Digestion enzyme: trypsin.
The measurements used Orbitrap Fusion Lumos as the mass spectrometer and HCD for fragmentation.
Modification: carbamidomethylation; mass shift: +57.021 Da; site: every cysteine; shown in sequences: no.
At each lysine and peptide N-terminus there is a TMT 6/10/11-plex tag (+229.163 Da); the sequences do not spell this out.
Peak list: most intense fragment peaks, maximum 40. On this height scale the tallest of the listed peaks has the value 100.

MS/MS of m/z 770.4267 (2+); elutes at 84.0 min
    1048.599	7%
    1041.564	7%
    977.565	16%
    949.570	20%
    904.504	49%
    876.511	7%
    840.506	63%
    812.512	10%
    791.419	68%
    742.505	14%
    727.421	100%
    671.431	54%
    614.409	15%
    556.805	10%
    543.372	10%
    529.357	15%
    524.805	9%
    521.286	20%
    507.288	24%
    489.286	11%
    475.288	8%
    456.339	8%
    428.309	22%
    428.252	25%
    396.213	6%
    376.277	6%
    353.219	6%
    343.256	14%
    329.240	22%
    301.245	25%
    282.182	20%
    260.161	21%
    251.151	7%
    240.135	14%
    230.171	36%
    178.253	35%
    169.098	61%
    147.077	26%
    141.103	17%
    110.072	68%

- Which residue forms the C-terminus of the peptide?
  Glutamine, i.e. Q.

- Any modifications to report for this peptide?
  Yes, modified as follows: oxidation on M4.

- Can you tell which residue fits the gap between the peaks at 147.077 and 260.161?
  Taking the difference yields 113.084, in agreement with leucine or isoleucine (L/I), residue mass 113.084.

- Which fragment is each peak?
  147.077 is y1+ +Q, 260.161 is y2+ +I, 428.252 is y4+ +PA, 329.240 is b1+ +V, 428.309 is b2+ +V, 529.357 is b3+ +T, 791.419 is b5+ +M[Oxidation]D, 904.504 is b6+ +L, 1041.564 is b7+ +H, 521.286 is b7++, 556.805 is b8++ +A, 727.421 is b5-CH4SO+, 840.506 is b6-CH4SO+, 977.565 is b7-CH4SO+, 1048.599 is b8-CH4SO+, 301.245 is a1+, 876.511 is a6+, 240.135 is internal-APA, 282.182 is internal-PAI, 353.219 is internal-APAI, 110.072 is immonium H, 230.171 is whole tag

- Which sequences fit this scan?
  VVTM[Oxidation]DLHAPAIQ
How sure: 99%
Other possibilities: none

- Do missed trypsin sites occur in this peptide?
  There are none.